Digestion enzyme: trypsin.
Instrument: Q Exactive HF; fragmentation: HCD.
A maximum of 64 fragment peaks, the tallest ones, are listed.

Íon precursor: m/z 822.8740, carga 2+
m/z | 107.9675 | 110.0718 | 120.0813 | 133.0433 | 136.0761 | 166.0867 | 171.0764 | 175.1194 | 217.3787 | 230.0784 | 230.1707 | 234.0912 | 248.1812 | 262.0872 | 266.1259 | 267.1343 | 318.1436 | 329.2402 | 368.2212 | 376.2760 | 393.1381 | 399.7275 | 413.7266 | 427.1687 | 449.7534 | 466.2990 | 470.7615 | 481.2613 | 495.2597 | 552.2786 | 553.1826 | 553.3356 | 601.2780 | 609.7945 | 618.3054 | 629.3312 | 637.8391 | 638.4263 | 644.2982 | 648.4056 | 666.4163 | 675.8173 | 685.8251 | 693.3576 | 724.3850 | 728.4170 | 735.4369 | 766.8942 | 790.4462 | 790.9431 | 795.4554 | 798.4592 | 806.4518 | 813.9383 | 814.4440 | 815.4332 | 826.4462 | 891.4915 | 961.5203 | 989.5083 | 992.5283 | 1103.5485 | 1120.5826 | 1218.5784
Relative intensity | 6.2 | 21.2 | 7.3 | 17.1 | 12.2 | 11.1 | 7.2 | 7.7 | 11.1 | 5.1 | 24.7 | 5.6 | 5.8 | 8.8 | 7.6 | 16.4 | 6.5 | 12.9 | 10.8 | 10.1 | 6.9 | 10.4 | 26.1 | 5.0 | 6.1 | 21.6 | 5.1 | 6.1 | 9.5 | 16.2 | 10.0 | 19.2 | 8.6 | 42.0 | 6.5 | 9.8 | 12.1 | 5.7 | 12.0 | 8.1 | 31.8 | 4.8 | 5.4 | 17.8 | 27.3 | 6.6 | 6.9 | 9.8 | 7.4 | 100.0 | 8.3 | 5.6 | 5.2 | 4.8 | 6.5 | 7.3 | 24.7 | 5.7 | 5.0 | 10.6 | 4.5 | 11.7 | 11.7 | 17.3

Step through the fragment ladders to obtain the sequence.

The 2+ precursor ion, m/z 822.8740, has neutral mass 1643.733 Da.

y series, read from the C-terminus, beginning at water plus a proton (19.018):
y1 166.0867: +147.0689 = F
y2 267.1343: +101.0476 = T
y3 427.1687: +160.0344 = C(+57.02)
From the last y ion to the intact peptide (MH+): 1217.57 = an open gap

b series, N-terminal residue first, counted from a proton (1.007):
b1 329.2402: +328.2329 = V with the terminal +229.16
b2 466.2990: +137.0588 = H
b3 553.3356: +87.0366 = S
b4 666.4163: +113.0807 = L/I
b5 826.4462: +160.0299 = C(+57.02)
b6 989.5083: +163.0621 = Y
b7 1103.5485: +114.0402 = N
b8 1218.5784: +115.0299 = D
Delta mass, final b ion to full peptide (MH+ minus water): 408.15 = an open gap

Assigned peptide (+229.16)-VHSLC(+57.02)YNDC(+57.02)TF, theoretical mass 1643.728 Da. The ladders do not distinguish L from I.

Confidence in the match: almost certain, 99%
Fragment ions: 110.07 H immonium, 120.08 F immonium, 133.04 C(cam) immonium, 136.08 Y immonium, 166.09 y1, 230.08 int(ND), 230.17 tag ion, 234.09 int(C(+57.02)T-CO), 262.09 int(C(+57.02)T), 267.13 y2, 329.24 b1, 413.73 b5++, 427.17 y3, 466.30 b2, 495.26 b6++, 552.28 b7++, 553.34 b3, 601.28 b8-NH3++, 609.79 b8++, 648.41 b4-H2O, 666.42 b4, 826.45 b5, 961.52 a6, 989.51 b6, 1103.55 b7, 1218.58 b8